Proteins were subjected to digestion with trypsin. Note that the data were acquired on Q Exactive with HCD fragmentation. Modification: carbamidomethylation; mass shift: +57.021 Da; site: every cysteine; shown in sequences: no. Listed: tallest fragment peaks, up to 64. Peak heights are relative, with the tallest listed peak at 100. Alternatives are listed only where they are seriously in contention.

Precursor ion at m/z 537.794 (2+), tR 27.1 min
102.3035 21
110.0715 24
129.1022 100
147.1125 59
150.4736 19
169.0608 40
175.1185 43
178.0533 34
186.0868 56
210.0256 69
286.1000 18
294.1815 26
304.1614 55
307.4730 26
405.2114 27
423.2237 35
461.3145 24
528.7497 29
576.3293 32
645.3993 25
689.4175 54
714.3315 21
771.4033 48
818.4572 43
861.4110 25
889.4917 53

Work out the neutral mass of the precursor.
The expression (m/z − 1.00728) × 2 evaluates to 1073.573 Da.

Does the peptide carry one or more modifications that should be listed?
No, none to report.

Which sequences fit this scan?
ANAELDSVKK
Match confidence: almost certain

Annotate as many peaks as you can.
129.1022 [y1-H2O], 147.1125 [y1], 169.0608 [b2-NH3], 186.0868 [b2], 461.3145 [y4], 576.3293 [y5], 689.4175 [y6], 818.4572 [y7], 889.4917 [y8]

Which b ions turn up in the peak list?
b2.

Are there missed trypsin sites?
No cut occurred after K9, so the count is 1.

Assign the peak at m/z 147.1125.
m/z 147.1125 represents y1, namely the last residue (K), charge 1+.